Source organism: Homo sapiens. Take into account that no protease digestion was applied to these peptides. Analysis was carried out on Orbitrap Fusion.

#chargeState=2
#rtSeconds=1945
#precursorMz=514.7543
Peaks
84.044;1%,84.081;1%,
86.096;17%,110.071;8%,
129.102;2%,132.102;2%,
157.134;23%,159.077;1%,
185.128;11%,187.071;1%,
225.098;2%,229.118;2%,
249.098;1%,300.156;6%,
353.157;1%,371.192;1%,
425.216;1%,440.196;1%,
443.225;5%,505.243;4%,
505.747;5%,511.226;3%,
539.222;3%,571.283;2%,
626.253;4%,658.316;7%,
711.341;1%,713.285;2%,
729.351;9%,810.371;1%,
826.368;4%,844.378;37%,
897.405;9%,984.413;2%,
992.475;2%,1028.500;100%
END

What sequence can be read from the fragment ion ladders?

A neutral mass of 1027.494 Da follows from the precursor at m/z 514.7543 with charge 2+.

The y series goes from the C-terminus, and its starting value is water plus a proton (19.018):
y1 132.102: +113.084 = L/I
y? 443.225: +311.123 = an unresolved gap
y? 571.283: +128.058 = Q
y? 658.316: +87.033 = S
y? 729.351: +71.035 = A
y? 844.378: +115.027 = D
Intact peptide (MH+) less the final y ion: 184.12 = maybe A + L/I; order not shown

Reading from the N-terminal end, the b series starts at a proton (1.007):
b2 185.128: +184.121 = maybe A + L/I; order not shown
b3 300.156: +115.028 = D
b4 371.192: +71.036 = A
b? 810.371: +439.179 = an unresolved gap
b? 897.405: +87.034 = S
What remains between the final b ion and the whole peptide (MH+, less water)? 113.09 = L/I

From b 810.371, y 443.225 and the neutral mass: 224.09 = maybe H + S; order not shown

Partial sequence: <184.121>DASQ<224.09>SL. Any L could be I.

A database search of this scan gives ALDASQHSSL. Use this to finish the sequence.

- AL: calculated 184.121, observed 184.121
- HS: calculated 224.091, observed 224.09
The peptide's calculated mass is 1027.493 Da.

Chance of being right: 0.99
Peak assignments: immonium Q-NH3 at 84.044; immonium L/I at 86.096; immonium H at 110.071; y1 at 132.102; a2 at 157.134; internal AS at 159.077; b2 at 185.128; internal DA at 187.071; internal HS at 225.098; internal LD at 229.118; b3 at 300.156; internal SQH at 353.157; b4 at 371.192; y4-H2O at 425.216; y4 at 443.225; parent-H2O²⁺ at 505.747; y5 at 571.283; y6 at 658.316; y7-H2O at 711.341; y7 at 729.351; b8 at 810.371; y8-H2O at 826.368; y8 at 844.378; b9 at 897.405; parent at 1028.500